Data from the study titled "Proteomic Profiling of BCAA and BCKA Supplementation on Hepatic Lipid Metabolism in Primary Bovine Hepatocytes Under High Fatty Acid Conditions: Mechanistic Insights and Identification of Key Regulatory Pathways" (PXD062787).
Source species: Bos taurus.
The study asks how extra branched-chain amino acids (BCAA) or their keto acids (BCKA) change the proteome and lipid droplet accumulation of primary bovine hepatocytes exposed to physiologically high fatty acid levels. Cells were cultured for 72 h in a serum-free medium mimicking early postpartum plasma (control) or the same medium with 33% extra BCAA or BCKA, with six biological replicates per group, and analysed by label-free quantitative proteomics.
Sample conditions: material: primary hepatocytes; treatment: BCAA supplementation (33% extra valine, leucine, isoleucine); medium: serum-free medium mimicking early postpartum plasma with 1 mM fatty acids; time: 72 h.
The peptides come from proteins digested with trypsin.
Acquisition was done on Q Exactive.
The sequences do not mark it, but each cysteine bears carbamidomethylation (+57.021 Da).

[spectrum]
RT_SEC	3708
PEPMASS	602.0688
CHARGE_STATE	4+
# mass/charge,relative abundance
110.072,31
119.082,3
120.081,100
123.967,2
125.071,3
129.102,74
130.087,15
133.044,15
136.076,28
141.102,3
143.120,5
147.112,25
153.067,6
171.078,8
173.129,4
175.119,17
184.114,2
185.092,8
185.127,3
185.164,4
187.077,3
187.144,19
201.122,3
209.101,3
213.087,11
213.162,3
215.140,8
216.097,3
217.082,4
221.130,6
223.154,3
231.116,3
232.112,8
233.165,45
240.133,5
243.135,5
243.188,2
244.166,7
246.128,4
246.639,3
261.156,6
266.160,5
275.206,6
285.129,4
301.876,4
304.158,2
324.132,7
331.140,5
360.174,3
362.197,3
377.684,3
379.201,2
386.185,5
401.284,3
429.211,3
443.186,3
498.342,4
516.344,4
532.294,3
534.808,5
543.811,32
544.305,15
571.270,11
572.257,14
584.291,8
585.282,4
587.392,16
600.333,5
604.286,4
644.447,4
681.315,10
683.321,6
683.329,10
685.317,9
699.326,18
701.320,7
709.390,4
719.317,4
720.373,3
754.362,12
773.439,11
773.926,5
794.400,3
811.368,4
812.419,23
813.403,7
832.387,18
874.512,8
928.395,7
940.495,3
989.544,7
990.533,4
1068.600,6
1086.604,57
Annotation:
110.07 → Imm-H
120.08 → Imm-F
129.10 → y1-H2O
130.09 → y1-NH3
147.11 → y1
233.17 → a2
261.16 → b2
275.21 → y2
362.20 → b3
516.34 → y4
534.81 → y9-H2O++
543.81 → y9++
571.27 → int PDTEK
644.45 → y5
699.33 → int PDTEKQ
832.39 → b7
874.51 → y7
989.54 → y8
1068.60 → y9-H2O
1086.60 → y9
Assignment: LFTFHADICTLPDTEKQIKK - fairly confident
Mods: only the fixed ones | Monoisotopic mass: 2404.2461 Da | Error: +0.0 ppm | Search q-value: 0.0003 | From protein: Albumin (ALB, P02769)